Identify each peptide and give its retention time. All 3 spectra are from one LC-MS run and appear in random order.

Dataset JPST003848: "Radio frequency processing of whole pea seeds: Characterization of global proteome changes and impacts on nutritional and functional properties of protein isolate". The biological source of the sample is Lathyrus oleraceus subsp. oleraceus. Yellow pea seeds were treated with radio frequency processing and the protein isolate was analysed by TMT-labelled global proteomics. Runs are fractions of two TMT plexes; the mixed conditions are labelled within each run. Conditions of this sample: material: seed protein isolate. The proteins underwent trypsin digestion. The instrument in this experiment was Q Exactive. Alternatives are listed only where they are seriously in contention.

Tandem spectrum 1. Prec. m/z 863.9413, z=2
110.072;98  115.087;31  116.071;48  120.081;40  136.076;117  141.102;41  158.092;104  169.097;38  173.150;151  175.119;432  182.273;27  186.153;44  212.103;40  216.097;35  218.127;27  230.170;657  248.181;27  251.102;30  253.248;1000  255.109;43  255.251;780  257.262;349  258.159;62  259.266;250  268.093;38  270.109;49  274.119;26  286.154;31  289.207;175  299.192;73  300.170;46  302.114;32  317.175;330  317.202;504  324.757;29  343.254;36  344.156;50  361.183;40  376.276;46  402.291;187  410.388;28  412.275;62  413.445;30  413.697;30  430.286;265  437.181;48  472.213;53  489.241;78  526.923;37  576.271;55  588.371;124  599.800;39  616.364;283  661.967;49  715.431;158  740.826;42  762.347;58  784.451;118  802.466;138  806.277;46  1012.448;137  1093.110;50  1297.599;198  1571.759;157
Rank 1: [+229.1629]-SIWVSYWSQADR
How sure: 0.99
Alternative assignments: none close
Matched peaks: 136.076 [imm(Y)] | 158.092 [y1-NH3] | 175.119 [y1] | 230.170 [intact tag] | 289.207 [a1] | 317.202 [b1] | 344.156 [y3-NH3] | 361.183 [y3] | 402.291 [a2] | 412.275 [b2-H2O] | 430.286 [b2] | 437.181 [internal-SYW] | 472.213 [y4-NH3] | 489.241 [y4] | 576.271 [y5] | 588.371 [a3] | 616.364 [b3] | 715.431 [b4] | 762.347 [y6] | 784.451 [b5-H2O] | 802.466 [b5] | 1012.448 [y8] | 1297.599 [y10]
Recorded at 65.8 min

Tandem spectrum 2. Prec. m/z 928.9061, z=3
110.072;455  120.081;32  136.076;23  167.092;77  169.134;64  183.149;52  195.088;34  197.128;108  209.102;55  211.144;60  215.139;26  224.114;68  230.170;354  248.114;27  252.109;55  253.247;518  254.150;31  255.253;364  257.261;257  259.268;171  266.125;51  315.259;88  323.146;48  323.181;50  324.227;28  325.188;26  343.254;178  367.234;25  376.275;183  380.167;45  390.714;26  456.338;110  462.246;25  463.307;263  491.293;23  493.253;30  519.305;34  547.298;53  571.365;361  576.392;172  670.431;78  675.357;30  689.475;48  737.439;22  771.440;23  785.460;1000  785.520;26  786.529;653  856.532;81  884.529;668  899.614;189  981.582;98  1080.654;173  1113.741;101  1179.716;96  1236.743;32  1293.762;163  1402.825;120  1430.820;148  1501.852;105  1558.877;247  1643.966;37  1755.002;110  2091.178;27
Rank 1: [+229.1629]-LIDVDVPVVGGHAGITILPLLSK[+229.1629]
How sure: 0.99
Alternative assignments: none close
Matched peaks: 110.072 [imm(H)] | 167.092 [internal-GH-CO] | 169.134 [internal-VP-CO] | 183.149 [internal-LP-CO] | 195.088 [internal-GH] | 197.128 [internal-VP] | 209.102 [internal-HA] | 211.144 [internal-LP] | 215.139 [internal-IT] | 230.170 [intact tag] | 252.109 [internal-GGH] | 266.125 [internal-GHA] | 315.259 [a1] | 323.146 [internal-GGHA] | 324.227 [internal-ILP] | 343.254 [b1] | 376.275 [y1] | 456.338 [b2] | 463.307 [y2] | 547.298 [internal-PVVGGH] | 571.365 [b3] | 576.392 [y3] | 670.431 [b4] | 689.475 [y4] | 785.460 [b5] | 786.529 [y5] | 856.532 [a6] | 884.529 [b6] | 899.614 [y6] | 981.582 [b7] | 1080.654 [b8] | 1113.741 [y8] | 1179.716 [b9] | 1236.743 [b10] | 1293.762 [b11] | 1402.825 [a12] | 1430.820 [b12] | 1501.852 [b13] | 1558.877 [b14] | 1755.002 [b16-H2O]
Recorded at 92.7 min

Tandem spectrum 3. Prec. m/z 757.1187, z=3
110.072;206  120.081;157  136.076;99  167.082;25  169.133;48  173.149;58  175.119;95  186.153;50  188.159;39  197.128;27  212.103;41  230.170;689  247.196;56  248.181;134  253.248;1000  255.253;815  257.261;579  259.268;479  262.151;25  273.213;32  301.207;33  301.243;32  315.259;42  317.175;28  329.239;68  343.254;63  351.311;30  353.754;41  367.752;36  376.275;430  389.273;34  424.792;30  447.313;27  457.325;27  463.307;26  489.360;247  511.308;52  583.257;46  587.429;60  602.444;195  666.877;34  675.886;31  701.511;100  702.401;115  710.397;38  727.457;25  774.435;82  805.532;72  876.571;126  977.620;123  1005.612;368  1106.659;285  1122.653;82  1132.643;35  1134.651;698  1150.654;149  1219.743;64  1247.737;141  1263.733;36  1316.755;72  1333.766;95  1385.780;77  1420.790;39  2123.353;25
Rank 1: [+229.1629]-K[+229.1629]FAAEEISSM[+15.9949]VLIK[+229.1629]
How sure: 0.99
Alternative assignments: none close
Matched peaks: 120.081 [imm(F)] | 230.170 [intact tag] | 367.752 [b2++] | 376.275 [y1] | 489.360 [y2] | 587.429 [b1] | 602.444 [y3] | 701.511 [y4] | 702.401 [b9-H2O++] | 805.532 [b3] | 876.571 [b4] | 977.620 [a5] | 1005.612 [b5] | 1106.659 [a6] | 1134.651 [b6] | 1219.743 [a7] | 1247.737 [b7] | 1316.755 [b8-H2O]
Recorded at 71.9 min